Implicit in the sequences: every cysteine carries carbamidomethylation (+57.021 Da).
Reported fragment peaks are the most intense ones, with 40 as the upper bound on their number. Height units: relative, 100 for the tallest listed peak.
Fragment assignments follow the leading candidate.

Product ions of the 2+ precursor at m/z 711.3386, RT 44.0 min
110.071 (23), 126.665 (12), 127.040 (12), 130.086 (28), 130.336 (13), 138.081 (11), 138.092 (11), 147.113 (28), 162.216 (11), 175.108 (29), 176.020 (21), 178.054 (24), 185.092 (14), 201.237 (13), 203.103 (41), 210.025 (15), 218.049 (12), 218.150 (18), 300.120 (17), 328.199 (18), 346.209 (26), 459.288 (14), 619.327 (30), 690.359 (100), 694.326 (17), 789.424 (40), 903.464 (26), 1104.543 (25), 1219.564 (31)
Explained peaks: 147.113 = y1+ +K | 218.150 = y2+ +A | 346.209 = y3+ +Q | 459.288 = y4+ +I | 619.327 = y5+ +C | 690.359 = y6+ +A | 789.424 = y7+ +V | 903.464 = y8+ +N | 1104.543 = y10+ +SN | 1219.564 = y11+ +D | 203.103 = b2+ +TT | 130.086 = y1-NH3+ | 328.199 = y3-H2O+ | 185.092 = b2-H2O+ | 300.120 = b3-H2O+ | 175.108 = a2+
Best match: TTDSNNVACIQAK (0.99)
Modified residues: only the fixed ones | Theoretical neutral mass: 1420.6616 Da | Matched intensity: 71% | Bond coverage: 10 of 12 | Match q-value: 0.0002 | Neutral mass: 1420.663 Da

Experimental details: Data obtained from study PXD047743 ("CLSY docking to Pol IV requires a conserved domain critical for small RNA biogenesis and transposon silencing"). Source species: Arabidopsis thaliana. Sample details: material: flowers, immunoprecipitated. For digestion, trypsin was used. Measurements were performed with Q Exactive as the instrument.